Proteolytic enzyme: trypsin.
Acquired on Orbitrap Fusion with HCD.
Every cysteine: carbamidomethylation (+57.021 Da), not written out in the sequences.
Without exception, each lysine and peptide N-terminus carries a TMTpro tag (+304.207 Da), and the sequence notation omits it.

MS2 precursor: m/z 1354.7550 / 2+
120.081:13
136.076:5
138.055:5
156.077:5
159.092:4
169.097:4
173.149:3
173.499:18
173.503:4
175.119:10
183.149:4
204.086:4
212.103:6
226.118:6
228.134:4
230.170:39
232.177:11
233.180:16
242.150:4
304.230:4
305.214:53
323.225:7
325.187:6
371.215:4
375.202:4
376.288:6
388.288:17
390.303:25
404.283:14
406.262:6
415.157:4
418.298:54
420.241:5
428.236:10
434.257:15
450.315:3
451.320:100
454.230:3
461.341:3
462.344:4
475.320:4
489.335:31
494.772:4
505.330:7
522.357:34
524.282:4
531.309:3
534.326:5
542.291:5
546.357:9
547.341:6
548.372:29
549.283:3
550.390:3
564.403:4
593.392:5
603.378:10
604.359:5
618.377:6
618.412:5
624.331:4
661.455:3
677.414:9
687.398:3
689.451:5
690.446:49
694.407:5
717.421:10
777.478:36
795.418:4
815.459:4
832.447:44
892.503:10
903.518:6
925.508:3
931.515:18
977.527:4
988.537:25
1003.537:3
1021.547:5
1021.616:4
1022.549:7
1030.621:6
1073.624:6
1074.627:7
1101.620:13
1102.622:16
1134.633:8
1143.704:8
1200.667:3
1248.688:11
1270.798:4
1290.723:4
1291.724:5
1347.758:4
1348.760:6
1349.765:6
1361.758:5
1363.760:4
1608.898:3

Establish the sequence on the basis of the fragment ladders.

A neutral mass of 2707.495 Da follows from the precursor at m/z 1354.7550 with charge 2+.

We read the y series from the C-terminus, starting from water plus a proton (19.018):
y1 451.320: +432.302 = K(+304.21)
y2 522.357: +71.037 = A
y3 593.392: +71.035 = A
y4 690.446: +97.054 = P
y5 777.478: +87.032 = S
y6 892.503: +115.025 = D
y7 1021.547: +129.044 = E
y8 1134.633: +113.086 = L/I
y 1290.723: +156.090 = a gap that may be R, or G + V (this step gives no order)
y 1361.758: +71.035 = A
Interval from the last y ion to the full peptide (MH+): 1346.74 = a gap, not read here

Take a proton (1.007) as the start and read the b series from the N-terminus:
b1 418.298: +417.291 = L/I with the terminal +304.21
b2 489.335: +71.037 = A
b3 546.357: +57.022 = G
b4 603.378: +57.021 = G
b5 717.421: +114.043 = N
b6 832.447: +115.026 = D
b7 931.515: +99.068 = V
b8 988.537: +57.022 = G
b9 1101.620: +113.083 = L/I
b10 1248.688: +147.068 = F
b11 1347.758: +99.070 = V

Reading, N- to C-terminus: LAGGNDVGLFVA[gap 156.090]LEDSPAAK (unresolved stretches are given as masses). Read L as L or I.

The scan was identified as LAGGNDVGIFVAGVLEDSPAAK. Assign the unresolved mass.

156.090 = GV (calculated 156.090)
Whole peptide: calculated 2707.504 Da, measured 2707.495.

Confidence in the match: near certain, 99%
What each peak is: 451.320 is y1, 418.298 is b1, 305.214 is cleaved tag, 690.446 is y4, 832.447 is b6, 777.478 is y5, 522.357 is y2, 489.335 is b2, 390.303 is a1, 988.537 is b8, 931.515 is b7, 1102.622 is b9 isotope, 1101.620 is b9, 120.081 is immonium F, 1248.688 is b10, 717.421 is b5, 892.503 is y6, 603.378 is b4, 546.357 is b3, 1134.633 is y8, 1074.627 is a9 isotope, 505.330 is y2-NH3, 1022.549 is y7 isotope, 1349.765 is b11 2nd isotope, 1348.760 is b11 isotope, 1073.624 is a9, 903.518 is a7, 593.392 is y3, 1021.547 is y7, 1361.758 is y11, 1291.724 is y10 isotope, 375.202 is int. FVAG, 228.134 is int. VAG, 1290.723 is y10, 169.097 is int. PA, 1347.758 is b11, 1003.537 is y7-H2O, 461.341 is a2